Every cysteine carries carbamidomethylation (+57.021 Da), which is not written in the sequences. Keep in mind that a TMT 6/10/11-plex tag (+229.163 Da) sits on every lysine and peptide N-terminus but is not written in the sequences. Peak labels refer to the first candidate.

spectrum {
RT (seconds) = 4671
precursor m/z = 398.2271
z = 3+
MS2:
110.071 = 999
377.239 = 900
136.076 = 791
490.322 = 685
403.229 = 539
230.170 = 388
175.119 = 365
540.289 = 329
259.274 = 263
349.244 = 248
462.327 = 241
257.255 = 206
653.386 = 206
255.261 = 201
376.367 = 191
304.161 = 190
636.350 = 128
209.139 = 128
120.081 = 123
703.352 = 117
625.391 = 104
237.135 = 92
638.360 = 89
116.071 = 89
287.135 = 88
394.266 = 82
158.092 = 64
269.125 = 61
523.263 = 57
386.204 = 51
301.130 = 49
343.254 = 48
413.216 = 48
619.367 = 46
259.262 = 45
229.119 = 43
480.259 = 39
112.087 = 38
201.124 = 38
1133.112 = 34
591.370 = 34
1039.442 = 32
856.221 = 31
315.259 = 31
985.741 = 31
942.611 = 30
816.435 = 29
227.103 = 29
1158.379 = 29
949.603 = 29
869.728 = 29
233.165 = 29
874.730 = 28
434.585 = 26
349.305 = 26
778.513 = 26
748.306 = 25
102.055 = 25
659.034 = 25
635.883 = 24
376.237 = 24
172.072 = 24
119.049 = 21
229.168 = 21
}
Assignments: imm(E) = 102.055, imm(H) = 110.071, imm(R-17) = 112.087, imm(F) = 120.081, imm(Y) = 136.076, y1-17 = 158.092, y1 = 175.119, internal-VE-28 = 201.124, internal-HV-28 = 209.139, internal-VE = 229.119, tag ion = 230.170, internal-HV = 237.135, y2-17 = 287.135, internal-YH = 301.130, y2 = 304.161, a1 = 349.244, b1 = 377.239, y3-17 = 386.204, y3 = 403.229, a2 = 462.327, b2 = 490.322, y4-17 = 523.263, y4 = 540.289, a3 = 625.391, b3 = 653.386, y5 = 703.352, y6 = 816.435
Peptide call: FIYHVER - near certain, 99%
PTMs: only the fixed ones
Share of listed intensity explained: 76%
Bond coverage: 6 of 6
Taxon: Mytilus galloprovincialis
Order taken from the database: none

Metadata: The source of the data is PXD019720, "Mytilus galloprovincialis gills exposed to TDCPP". organism=Mytilus galloprovincialis. The sample was digested using trypsin. Acquisition instrument: LTQ Orbitrap Elite.